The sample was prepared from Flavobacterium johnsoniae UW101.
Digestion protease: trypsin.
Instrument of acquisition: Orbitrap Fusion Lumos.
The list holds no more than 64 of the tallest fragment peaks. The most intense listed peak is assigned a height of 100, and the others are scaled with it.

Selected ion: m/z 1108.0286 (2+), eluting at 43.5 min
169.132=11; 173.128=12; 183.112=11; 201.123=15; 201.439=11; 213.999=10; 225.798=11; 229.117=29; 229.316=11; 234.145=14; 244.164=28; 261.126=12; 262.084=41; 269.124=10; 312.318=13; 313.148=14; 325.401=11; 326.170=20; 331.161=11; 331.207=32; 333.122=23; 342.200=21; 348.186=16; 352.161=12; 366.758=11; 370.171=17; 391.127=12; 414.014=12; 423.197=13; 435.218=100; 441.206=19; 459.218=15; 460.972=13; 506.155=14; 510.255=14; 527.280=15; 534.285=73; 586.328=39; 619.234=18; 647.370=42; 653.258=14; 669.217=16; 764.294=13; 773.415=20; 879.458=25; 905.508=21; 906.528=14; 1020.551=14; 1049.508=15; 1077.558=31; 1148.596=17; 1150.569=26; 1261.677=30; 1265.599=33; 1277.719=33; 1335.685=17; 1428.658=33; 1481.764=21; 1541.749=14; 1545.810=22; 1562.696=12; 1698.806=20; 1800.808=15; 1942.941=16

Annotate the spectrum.
234.145 y2 | 348.186 y3 | 435.218 y4 | 534.285 y5 | 647.370 y6 | 1150.569 y10 | 1265.599 y11 | 1428.658 y12 | 1541.749 y13 | 229.117 b2 | 342.200 b3 | 527.280 b5 | 331.161 y3-NH3 | 510.255 b5-NH3 | 201.123 a2 | 333.122 internal ANM[+15.9949] | 391.127 internal TC[+57.0215]E | 506.155 internal DTC[+57.0215]E

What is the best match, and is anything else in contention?
LDIANM[+15.9949]LYDTC[+57.0215]ELIVSNSK
How sure: 0.99
Another precursor seems to contribute: SLGNSPDPLDLIDKFSADGVR, 2+, precursor 1108.56. Ions: 331.207 y3 | 459.218 b5 | 1335.685 y12 | 1942.941 b19